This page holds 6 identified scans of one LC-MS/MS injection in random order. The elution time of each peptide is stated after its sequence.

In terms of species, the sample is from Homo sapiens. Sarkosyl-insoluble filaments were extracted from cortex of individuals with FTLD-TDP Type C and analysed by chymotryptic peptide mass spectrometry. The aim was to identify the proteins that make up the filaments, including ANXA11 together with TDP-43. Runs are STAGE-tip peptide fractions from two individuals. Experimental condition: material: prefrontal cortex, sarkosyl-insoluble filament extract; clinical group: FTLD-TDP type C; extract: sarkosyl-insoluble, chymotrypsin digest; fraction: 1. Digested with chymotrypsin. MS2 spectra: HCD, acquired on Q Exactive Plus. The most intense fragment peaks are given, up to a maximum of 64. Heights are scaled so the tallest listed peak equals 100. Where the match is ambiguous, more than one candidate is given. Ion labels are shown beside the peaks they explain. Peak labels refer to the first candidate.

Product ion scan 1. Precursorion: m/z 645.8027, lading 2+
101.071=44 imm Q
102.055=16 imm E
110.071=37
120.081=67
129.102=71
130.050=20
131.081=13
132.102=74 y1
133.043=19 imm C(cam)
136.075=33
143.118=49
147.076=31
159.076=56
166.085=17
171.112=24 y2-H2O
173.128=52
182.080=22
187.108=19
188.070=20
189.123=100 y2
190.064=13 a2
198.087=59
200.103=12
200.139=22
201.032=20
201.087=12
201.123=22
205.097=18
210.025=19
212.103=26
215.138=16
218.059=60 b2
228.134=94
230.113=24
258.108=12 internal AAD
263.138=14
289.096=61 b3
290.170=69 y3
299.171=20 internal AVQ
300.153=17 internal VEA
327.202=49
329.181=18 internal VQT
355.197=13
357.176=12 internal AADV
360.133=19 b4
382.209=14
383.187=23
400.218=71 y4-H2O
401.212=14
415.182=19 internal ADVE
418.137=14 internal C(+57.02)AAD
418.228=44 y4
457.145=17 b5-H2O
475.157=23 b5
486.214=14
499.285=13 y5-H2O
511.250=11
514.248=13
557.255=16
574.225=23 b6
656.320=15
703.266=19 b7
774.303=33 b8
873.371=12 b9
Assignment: GC(+57.02)AADVEAVQTGL - firm
Retention time: 68.0 min

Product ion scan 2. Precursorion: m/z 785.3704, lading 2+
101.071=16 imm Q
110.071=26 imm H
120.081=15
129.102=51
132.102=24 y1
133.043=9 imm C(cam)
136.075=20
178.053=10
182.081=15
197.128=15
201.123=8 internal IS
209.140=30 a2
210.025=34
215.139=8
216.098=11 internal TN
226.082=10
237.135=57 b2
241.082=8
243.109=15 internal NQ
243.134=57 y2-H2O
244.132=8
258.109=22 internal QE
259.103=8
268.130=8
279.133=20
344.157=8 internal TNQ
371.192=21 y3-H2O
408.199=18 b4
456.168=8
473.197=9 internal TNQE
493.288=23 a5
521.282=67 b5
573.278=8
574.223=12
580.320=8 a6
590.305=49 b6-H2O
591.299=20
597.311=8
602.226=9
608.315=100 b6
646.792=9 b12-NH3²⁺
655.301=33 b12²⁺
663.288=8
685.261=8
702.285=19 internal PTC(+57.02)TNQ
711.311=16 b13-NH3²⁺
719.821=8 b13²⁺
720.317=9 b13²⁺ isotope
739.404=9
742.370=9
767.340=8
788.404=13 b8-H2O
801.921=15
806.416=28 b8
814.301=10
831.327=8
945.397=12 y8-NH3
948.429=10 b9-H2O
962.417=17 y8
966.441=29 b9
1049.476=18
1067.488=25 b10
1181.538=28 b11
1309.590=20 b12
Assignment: HVGNISPTC(+57.02)TNQEL - firm
Retention time: 47.3 min

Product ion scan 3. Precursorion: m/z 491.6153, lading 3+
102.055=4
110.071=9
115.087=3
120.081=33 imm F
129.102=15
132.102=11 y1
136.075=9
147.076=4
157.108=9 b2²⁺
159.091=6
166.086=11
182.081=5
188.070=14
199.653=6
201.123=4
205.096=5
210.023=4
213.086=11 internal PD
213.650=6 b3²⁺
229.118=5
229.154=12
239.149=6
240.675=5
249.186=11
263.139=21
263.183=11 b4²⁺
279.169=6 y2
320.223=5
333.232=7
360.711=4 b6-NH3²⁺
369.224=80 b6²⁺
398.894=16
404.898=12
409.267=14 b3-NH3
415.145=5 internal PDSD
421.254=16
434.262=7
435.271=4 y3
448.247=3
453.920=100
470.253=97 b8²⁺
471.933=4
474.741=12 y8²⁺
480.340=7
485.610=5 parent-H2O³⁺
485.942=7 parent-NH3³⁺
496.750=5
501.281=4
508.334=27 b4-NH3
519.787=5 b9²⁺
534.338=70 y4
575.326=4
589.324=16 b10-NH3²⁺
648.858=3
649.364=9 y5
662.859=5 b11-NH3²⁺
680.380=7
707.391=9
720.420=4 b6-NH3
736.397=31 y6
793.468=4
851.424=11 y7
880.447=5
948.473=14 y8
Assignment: RRLVPDSDVRFL - firm
Retention time: 70.5 min

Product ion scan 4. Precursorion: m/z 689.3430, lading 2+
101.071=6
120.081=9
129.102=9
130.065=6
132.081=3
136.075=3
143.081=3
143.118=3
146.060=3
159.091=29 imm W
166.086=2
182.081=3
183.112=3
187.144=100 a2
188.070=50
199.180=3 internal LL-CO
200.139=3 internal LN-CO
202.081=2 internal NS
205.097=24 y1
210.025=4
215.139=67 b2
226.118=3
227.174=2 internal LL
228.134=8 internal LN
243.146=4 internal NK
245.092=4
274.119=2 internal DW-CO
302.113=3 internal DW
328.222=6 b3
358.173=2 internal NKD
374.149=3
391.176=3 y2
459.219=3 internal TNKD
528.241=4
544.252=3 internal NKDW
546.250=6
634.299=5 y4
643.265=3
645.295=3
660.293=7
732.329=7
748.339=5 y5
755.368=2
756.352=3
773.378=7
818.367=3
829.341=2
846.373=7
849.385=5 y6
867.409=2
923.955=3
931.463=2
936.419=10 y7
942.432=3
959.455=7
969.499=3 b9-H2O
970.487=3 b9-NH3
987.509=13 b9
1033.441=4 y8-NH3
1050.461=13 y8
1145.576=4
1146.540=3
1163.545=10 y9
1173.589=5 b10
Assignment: TLLNSTNKDWW - firm
Retention time: 91.7 min

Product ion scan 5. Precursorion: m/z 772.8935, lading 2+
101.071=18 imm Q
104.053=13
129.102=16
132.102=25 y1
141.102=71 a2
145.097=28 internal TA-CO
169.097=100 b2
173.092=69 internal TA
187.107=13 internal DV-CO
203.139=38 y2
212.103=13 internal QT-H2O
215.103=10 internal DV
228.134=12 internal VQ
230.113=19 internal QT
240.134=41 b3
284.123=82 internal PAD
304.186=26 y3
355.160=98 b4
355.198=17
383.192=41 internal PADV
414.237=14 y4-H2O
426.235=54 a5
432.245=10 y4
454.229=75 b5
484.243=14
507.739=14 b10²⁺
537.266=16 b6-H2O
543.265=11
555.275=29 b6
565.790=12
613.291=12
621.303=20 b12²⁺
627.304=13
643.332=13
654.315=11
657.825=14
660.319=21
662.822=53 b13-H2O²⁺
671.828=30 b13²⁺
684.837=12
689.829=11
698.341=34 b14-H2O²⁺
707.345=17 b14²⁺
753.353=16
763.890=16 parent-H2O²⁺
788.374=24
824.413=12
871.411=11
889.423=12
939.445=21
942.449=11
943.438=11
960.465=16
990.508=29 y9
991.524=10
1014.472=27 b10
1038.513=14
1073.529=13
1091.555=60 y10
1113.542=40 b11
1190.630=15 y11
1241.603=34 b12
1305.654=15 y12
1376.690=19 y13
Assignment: APADVTSEKDVQTAL - firm
Retention time: 55.7 min

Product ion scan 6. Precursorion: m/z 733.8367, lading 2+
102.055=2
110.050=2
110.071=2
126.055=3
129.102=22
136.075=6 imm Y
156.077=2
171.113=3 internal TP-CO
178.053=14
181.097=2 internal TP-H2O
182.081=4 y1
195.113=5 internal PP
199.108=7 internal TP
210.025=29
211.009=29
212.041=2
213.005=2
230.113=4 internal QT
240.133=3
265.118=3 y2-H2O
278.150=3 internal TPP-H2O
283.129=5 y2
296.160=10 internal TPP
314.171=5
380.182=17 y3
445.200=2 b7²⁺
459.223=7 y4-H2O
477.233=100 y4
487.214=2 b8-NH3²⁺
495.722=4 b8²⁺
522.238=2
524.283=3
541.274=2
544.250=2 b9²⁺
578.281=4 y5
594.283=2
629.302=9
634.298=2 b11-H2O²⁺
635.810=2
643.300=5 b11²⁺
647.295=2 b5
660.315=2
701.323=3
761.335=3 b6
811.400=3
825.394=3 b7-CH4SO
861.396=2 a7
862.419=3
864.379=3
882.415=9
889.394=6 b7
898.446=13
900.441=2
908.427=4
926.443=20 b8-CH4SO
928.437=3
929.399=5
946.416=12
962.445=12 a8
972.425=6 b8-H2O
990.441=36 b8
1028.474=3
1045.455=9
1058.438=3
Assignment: NRM(+15.99)QTNQTPPTY - firm
Retention time: 22.0 min